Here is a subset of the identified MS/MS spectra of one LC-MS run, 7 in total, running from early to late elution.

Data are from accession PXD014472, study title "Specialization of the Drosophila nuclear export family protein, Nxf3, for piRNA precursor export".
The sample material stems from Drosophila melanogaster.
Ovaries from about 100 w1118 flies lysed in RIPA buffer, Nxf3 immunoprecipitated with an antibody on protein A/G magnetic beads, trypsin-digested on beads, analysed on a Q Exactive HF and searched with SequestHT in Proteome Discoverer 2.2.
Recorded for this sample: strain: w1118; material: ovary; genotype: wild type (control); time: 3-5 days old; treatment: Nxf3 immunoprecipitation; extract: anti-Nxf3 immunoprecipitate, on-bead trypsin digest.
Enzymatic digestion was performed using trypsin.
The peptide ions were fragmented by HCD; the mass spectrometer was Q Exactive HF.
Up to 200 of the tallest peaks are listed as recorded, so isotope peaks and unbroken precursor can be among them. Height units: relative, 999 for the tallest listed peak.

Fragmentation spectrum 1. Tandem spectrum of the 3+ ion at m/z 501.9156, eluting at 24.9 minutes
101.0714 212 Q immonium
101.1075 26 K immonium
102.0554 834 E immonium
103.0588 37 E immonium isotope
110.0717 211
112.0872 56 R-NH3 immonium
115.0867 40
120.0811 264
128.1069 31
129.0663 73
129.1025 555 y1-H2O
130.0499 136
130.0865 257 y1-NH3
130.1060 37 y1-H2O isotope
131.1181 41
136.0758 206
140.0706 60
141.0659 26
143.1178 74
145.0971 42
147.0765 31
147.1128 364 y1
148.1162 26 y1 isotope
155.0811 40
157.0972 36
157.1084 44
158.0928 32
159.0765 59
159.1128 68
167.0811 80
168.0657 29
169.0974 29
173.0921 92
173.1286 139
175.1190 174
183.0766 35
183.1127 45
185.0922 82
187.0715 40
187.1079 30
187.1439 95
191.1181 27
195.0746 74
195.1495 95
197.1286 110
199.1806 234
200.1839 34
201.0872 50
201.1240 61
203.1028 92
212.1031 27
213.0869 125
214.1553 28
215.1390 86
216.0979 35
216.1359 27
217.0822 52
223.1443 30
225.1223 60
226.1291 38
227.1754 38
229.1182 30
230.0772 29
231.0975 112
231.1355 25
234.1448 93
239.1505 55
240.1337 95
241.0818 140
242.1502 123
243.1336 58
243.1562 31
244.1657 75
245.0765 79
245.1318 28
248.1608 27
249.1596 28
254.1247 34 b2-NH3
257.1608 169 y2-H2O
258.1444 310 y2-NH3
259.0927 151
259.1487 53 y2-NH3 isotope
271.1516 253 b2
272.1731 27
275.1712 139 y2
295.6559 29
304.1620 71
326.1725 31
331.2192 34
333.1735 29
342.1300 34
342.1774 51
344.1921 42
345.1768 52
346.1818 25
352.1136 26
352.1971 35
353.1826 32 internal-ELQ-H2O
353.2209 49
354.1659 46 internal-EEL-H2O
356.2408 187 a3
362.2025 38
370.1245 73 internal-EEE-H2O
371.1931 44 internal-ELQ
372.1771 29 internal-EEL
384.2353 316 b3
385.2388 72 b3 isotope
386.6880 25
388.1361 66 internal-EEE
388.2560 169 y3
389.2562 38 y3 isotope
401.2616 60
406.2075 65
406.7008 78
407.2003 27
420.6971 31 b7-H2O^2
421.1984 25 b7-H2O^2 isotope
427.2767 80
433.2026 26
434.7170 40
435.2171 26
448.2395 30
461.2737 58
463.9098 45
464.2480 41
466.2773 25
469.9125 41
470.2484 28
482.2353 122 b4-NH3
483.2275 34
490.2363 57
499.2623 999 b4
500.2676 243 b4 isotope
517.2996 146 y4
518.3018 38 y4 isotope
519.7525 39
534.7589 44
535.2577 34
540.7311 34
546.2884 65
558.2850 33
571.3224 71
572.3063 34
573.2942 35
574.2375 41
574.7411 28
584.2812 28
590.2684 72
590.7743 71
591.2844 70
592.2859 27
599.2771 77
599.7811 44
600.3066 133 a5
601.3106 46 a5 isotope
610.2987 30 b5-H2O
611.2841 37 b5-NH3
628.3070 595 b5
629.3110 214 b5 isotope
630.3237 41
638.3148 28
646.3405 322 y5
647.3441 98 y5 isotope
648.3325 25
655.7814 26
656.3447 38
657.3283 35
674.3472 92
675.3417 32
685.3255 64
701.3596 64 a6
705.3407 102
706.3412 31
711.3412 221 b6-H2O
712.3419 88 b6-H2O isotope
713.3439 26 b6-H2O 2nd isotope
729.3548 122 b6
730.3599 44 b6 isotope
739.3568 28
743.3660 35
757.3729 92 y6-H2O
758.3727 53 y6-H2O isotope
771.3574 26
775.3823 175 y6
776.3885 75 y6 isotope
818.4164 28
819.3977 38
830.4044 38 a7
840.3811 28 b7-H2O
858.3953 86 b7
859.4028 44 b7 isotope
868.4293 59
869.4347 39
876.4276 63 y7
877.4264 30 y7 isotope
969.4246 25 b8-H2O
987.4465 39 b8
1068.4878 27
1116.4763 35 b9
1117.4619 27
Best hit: RNLDETEEELQK
Est. probability: 99%
Mods: none | Precursor mass error: +2.5 ppm | Precursor neutral mass: 1502.725 Da | Residues whose order the peaks leave open: R1-N2

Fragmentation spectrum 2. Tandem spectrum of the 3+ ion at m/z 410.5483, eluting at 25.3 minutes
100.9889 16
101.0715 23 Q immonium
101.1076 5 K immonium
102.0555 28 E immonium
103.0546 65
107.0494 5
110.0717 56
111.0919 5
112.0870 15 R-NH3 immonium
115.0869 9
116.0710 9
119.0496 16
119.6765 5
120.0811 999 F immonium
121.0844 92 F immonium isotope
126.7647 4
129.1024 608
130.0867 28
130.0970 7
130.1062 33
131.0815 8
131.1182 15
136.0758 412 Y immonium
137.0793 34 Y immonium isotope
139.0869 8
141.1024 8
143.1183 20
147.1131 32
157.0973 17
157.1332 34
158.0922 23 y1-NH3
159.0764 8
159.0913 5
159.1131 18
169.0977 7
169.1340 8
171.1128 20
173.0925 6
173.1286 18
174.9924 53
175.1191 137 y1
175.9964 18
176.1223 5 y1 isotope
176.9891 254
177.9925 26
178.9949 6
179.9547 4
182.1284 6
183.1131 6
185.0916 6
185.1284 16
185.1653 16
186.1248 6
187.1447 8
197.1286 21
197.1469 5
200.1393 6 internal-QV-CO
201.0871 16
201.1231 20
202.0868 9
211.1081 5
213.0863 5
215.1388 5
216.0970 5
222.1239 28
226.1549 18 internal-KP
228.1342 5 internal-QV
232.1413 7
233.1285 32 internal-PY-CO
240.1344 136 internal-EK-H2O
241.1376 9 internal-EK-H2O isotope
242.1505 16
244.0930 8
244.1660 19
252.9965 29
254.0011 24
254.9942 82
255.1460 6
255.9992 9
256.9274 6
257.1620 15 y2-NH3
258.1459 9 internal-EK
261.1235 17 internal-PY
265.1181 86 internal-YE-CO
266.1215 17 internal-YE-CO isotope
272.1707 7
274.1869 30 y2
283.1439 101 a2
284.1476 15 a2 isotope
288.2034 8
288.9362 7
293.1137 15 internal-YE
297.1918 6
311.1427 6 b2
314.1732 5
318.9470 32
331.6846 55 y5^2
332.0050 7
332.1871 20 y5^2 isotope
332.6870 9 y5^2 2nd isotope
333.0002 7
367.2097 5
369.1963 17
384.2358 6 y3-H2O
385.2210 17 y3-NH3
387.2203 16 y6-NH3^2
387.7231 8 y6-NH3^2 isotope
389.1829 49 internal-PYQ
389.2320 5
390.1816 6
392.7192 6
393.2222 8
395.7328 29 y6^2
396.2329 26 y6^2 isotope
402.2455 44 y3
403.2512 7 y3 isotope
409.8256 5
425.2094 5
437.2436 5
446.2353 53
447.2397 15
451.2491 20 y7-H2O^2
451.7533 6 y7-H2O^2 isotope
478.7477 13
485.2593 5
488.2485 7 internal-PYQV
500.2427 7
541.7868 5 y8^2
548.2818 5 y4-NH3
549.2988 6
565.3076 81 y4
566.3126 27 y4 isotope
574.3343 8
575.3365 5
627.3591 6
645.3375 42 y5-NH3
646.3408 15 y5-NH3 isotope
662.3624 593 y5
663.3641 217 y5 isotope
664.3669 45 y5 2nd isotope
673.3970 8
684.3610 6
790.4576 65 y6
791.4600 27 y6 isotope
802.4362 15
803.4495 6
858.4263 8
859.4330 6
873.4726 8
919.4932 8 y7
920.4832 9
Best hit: FYEKPYQVR
Est. probability: 99%
Mods: none | Precursor mass error: -0.8 ppm | Species: Drosophila melanogaster | Precursor neutral mass: 1228.623 Da | Residues whose order the peaks leave open: none
Probably mixed in: VATPSSALMHGR, 3+, precursor 409.55. Ions: 171.1128 [b2], 232.1413 [y2], 369.1963 [y3], 500.2427 [y4], 684.3610 [y6], 858.4263 [y8]

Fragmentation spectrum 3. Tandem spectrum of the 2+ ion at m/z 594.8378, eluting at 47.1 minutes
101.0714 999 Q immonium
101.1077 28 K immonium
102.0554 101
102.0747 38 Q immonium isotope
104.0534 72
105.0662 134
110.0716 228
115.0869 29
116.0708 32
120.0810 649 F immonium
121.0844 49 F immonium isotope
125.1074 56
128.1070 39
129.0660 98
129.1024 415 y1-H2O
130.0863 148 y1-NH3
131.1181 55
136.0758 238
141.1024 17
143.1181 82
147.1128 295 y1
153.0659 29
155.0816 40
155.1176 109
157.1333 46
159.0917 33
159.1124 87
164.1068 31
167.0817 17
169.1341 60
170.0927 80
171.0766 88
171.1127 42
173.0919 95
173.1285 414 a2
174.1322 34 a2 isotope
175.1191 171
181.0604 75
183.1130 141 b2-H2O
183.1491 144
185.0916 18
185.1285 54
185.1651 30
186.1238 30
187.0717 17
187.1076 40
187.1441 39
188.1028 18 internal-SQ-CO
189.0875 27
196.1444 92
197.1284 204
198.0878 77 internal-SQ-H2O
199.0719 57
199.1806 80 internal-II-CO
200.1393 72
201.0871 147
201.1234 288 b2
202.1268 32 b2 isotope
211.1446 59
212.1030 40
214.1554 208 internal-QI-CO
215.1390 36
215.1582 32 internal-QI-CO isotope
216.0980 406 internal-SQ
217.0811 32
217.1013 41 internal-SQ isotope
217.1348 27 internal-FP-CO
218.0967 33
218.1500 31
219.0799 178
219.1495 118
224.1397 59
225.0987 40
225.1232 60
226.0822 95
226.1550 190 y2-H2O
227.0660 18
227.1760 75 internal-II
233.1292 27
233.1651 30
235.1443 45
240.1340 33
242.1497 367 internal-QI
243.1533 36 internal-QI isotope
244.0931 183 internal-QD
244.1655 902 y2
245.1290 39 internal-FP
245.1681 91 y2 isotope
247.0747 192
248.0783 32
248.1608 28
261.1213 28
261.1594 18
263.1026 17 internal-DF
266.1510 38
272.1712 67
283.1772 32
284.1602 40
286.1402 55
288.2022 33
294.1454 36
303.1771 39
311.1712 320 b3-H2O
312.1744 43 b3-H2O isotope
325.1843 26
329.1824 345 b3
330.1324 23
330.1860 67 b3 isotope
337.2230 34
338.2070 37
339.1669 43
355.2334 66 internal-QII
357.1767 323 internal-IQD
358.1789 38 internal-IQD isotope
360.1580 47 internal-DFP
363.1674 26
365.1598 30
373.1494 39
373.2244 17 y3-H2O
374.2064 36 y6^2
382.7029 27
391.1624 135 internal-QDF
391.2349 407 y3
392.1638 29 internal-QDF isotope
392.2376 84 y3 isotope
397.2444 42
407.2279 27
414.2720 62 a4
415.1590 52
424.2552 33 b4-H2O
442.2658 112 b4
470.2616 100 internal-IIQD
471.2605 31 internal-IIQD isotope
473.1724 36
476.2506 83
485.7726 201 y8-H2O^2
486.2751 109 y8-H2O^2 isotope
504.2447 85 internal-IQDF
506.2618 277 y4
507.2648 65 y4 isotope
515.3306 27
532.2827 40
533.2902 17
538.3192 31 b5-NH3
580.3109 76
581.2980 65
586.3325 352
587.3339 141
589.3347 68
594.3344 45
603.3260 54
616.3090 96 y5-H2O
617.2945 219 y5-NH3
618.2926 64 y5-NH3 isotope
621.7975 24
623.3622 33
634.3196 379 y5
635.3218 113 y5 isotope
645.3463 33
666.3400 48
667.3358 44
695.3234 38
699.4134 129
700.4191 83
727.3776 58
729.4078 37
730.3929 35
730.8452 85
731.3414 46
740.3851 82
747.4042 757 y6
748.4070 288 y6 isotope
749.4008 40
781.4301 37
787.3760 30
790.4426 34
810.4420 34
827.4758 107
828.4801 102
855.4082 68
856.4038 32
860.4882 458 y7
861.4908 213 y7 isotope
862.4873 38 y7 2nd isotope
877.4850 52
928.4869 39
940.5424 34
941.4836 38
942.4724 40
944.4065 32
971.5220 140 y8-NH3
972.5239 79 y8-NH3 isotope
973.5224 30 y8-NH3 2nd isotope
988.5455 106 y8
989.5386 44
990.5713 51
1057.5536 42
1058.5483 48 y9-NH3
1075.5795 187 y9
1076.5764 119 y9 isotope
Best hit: LSQIIQDFPK
Est. probability: 99%
Mods: none | Precursor mass error: +5.1 ppm | Precursor neutral mass: 1187.661 Da | Residues whose order the peaks leave open: none

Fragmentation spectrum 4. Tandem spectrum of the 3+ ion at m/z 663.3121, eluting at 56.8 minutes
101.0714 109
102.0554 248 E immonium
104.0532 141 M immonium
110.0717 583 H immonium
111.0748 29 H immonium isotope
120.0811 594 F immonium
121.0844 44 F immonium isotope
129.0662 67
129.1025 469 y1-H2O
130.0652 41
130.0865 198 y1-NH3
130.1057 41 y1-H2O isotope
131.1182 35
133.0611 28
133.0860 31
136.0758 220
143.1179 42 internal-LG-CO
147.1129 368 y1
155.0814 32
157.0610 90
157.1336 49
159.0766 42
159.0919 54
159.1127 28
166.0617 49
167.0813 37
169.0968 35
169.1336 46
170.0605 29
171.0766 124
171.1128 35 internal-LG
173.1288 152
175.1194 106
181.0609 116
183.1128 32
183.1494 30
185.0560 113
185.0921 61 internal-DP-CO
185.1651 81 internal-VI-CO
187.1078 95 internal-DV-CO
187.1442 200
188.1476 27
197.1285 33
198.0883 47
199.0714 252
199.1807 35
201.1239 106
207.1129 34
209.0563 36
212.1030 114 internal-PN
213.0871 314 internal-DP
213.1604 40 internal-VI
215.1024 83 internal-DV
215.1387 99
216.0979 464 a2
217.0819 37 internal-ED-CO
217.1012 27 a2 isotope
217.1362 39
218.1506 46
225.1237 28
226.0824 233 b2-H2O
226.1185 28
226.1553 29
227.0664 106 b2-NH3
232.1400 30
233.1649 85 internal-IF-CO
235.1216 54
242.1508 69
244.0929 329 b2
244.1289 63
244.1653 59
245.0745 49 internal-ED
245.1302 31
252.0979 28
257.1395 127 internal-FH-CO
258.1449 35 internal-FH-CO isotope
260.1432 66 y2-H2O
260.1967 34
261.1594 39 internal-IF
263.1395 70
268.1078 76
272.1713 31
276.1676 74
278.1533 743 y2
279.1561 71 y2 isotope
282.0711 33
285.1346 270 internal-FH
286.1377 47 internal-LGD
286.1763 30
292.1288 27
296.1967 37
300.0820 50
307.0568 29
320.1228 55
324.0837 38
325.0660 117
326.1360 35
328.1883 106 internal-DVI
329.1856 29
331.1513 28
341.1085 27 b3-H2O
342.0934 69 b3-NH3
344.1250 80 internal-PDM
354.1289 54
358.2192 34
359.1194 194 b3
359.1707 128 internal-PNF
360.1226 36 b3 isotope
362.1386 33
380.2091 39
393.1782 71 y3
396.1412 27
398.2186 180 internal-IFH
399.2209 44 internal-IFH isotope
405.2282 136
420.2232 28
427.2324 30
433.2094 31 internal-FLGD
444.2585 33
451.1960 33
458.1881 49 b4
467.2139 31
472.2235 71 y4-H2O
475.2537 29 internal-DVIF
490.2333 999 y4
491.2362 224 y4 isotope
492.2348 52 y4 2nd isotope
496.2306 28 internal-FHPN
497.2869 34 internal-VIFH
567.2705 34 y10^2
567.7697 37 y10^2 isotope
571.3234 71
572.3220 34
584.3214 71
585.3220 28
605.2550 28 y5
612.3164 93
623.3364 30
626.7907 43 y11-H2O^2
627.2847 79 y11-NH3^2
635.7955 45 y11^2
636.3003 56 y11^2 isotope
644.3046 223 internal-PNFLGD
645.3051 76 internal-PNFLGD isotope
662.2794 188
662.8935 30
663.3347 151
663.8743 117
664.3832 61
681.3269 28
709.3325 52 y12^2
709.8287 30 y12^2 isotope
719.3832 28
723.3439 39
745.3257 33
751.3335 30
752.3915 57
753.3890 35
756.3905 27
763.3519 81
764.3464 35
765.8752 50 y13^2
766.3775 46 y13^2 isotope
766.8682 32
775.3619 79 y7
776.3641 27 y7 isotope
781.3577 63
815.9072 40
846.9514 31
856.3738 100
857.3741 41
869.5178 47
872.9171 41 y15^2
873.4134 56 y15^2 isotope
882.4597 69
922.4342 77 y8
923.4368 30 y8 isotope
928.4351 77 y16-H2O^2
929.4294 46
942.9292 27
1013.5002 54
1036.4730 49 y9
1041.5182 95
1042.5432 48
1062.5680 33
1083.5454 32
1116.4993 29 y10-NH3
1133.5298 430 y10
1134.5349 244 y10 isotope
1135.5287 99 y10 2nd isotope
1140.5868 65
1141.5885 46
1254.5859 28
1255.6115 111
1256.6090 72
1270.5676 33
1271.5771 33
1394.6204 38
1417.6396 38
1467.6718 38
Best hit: NEDVIFHPNFLGDPDMK
Est. probability: 99%
Mods: none | Precursor mass error: -0.0 ppm | Species: Drosophila melanogaster | Precursor neutral mass: 1986.914 Da | Residues whose order the peaks leave open: N1-E2, L11-G12

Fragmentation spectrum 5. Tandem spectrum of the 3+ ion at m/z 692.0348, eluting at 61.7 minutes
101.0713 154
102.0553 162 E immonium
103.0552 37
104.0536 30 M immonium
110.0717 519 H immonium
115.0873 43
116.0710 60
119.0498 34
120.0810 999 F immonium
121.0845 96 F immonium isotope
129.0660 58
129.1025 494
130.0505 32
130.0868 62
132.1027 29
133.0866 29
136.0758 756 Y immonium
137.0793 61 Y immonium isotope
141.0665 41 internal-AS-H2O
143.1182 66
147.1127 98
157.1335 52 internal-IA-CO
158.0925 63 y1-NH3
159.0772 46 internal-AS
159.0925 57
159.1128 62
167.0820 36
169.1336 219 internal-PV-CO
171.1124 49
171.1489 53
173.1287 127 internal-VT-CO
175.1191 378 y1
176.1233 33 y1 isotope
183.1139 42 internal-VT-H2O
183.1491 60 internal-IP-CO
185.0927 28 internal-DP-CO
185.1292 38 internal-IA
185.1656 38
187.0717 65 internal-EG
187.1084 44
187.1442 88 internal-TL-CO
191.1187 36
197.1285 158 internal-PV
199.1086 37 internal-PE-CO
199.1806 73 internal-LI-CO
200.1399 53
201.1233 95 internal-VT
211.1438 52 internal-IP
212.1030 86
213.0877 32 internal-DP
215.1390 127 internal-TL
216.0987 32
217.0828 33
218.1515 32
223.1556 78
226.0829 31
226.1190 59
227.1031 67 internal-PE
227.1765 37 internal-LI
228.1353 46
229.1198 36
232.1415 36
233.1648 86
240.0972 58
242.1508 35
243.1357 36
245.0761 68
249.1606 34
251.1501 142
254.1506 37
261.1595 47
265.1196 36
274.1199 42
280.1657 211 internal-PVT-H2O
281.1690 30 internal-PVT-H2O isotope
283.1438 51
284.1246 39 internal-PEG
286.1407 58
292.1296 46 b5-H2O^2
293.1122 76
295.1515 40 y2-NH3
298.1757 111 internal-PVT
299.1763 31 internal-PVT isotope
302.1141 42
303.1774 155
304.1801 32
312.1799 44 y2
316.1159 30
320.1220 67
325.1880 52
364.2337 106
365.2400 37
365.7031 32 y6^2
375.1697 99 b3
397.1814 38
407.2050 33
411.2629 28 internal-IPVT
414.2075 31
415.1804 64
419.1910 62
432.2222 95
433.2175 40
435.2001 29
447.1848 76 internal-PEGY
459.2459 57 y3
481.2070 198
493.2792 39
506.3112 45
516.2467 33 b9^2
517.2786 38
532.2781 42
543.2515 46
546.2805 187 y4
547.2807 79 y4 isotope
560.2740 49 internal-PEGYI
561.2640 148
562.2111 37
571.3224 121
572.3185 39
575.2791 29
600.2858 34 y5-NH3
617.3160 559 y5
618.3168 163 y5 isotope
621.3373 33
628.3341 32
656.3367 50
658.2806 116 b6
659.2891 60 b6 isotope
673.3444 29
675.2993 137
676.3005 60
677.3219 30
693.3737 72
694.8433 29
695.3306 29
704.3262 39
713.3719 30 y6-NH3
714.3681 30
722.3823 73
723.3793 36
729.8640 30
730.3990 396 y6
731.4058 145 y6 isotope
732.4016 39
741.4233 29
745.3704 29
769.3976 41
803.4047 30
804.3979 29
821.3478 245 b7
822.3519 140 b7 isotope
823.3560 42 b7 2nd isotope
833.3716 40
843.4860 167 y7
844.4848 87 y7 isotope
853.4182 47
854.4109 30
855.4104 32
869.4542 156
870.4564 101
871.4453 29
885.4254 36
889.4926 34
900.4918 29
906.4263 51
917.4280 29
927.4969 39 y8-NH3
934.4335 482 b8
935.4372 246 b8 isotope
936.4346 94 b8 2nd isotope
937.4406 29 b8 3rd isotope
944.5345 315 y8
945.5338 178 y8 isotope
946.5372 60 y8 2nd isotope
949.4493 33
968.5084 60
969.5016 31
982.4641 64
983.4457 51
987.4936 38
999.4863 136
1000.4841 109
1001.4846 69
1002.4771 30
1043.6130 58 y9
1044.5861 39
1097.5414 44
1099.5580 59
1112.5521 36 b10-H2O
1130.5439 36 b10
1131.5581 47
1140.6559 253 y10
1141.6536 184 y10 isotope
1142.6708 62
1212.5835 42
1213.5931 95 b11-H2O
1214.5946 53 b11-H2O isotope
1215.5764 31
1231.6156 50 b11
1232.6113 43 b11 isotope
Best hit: KMDPEGYIPVTLIASFHR
Est. probability: 99%
Mods: none | Precursor mass error: +5.2 ppm | Precursor neutral mass: 2073.083 Da | Residues whose order the peaks leave open: K1-D3, P4-G6

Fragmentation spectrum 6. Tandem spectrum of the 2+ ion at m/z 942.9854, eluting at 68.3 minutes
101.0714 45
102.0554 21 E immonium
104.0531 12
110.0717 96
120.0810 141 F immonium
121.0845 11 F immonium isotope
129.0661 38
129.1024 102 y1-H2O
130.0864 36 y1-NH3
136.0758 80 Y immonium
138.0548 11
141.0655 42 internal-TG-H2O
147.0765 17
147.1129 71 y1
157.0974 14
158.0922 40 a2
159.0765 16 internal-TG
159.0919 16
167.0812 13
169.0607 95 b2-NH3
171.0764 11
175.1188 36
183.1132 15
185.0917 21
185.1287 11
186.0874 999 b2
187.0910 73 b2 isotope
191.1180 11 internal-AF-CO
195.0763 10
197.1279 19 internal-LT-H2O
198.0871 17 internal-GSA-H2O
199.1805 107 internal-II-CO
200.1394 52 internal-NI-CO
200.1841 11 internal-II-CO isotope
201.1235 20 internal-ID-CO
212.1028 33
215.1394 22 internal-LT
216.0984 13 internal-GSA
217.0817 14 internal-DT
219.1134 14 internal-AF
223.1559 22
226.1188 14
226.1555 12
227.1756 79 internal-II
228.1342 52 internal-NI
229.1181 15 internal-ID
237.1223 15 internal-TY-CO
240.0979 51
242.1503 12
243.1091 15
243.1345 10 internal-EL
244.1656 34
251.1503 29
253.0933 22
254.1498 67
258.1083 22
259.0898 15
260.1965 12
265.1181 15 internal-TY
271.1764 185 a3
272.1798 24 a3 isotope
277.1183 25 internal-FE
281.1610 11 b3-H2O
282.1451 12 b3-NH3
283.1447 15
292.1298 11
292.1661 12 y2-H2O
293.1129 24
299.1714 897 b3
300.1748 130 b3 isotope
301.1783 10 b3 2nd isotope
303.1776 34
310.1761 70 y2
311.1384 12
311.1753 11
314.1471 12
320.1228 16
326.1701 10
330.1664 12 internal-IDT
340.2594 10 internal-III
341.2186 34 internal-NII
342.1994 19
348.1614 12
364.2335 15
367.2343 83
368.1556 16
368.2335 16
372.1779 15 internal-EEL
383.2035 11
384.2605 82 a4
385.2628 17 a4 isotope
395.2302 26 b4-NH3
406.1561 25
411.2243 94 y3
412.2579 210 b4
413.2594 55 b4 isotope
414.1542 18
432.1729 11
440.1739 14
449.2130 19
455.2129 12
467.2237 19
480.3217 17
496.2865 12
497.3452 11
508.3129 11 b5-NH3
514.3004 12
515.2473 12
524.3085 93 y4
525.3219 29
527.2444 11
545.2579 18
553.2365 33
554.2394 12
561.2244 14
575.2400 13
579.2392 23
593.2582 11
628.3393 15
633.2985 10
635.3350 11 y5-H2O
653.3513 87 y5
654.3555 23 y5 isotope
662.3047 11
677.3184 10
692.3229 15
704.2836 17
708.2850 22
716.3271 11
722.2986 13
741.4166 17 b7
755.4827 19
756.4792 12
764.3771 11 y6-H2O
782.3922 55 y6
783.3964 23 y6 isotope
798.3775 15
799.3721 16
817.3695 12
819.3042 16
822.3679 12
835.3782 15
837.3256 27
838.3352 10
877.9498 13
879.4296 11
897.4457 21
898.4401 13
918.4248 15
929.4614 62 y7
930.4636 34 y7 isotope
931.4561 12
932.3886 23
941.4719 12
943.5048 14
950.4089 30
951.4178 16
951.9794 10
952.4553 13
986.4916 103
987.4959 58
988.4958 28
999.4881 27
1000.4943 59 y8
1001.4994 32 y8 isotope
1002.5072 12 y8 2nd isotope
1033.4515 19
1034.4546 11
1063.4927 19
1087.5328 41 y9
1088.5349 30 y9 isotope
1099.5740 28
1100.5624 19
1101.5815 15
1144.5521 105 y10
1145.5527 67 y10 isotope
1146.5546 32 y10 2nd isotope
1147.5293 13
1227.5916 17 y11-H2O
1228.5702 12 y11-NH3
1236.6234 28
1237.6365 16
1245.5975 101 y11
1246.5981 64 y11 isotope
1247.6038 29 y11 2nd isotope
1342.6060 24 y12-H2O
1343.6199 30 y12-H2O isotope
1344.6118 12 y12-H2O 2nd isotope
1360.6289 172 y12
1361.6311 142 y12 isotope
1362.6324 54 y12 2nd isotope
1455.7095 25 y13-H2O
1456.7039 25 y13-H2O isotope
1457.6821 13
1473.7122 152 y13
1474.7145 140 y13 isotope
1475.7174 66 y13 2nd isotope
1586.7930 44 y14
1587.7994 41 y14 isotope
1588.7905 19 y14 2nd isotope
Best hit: ANIIIDTGSAFEELTYK
Est. probability: 99%
Mods: none | Precursor mass error: +2.4 ppm | Species: Drosophila melanogaster | Precursor neutral mass: 1883.956 Da | Residues whose order the peaks leave open: A1-N2

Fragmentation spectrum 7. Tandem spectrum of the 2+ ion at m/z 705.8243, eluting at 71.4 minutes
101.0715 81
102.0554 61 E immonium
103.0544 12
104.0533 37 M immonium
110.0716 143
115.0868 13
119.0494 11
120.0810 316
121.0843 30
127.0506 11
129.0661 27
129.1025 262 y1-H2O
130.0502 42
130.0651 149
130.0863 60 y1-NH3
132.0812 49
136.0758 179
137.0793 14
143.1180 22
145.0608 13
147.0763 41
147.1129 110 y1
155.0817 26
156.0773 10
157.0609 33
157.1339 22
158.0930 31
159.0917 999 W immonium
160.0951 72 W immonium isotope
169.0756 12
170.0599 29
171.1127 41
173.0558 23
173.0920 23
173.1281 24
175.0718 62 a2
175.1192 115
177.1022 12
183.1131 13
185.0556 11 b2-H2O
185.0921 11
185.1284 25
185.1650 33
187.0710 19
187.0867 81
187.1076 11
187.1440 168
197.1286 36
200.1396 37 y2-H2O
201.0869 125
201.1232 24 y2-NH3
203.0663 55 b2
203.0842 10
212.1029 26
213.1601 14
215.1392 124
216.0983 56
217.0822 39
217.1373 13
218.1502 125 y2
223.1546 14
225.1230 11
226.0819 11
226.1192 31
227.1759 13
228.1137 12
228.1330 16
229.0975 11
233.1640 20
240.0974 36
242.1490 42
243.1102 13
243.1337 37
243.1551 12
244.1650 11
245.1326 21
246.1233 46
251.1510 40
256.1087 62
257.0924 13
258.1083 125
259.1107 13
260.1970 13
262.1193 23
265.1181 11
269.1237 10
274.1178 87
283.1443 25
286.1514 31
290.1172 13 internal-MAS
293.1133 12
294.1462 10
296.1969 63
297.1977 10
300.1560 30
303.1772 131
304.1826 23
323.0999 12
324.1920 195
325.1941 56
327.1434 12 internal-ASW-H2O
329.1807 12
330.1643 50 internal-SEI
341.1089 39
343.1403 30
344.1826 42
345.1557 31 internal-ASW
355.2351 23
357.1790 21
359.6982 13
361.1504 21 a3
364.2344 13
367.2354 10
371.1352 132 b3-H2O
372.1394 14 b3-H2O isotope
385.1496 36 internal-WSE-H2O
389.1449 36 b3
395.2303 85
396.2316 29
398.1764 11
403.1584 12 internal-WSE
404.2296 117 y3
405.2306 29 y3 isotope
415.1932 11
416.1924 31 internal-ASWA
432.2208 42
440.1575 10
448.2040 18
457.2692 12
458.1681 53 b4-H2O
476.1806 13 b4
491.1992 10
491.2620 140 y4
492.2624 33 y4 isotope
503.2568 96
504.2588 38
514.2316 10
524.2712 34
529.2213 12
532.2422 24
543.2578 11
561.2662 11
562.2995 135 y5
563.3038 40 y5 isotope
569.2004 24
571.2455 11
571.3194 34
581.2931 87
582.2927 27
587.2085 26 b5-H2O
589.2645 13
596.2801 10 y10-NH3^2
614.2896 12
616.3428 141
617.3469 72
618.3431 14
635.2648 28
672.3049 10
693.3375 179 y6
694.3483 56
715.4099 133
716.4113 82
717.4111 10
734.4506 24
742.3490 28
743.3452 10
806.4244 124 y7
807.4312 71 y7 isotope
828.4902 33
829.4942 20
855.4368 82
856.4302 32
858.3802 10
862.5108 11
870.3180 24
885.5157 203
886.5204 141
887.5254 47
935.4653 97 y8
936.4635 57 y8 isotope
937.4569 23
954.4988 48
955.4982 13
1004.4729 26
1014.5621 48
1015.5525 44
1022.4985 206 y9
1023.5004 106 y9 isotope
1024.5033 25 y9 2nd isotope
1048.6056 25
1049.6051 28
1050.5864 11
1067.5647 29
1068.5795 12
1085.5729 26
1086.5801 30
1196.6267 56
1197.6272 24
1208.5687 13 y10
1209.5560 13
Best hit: DSWSEIMASWAK
Est. probability: 99%
Mods: none | Precursor mass error: +3.9 ppm | Species: Drosophila melanogaster | Precursor neutral mass: 1409.634 Da | Residues whose order the peaks leave open: D1-S2
Probably mixed in: TIELVLQYFER, 2+, precursor 705.89. Ions: 175.1192 [y1], 215.1392 [b2], 344.1826 [b3], 457.2692 [b4], 614.2896 [y4], 742.3490 [y5], 855.4368 [y6], 954.4988 [y7], 1196.6267 [y9]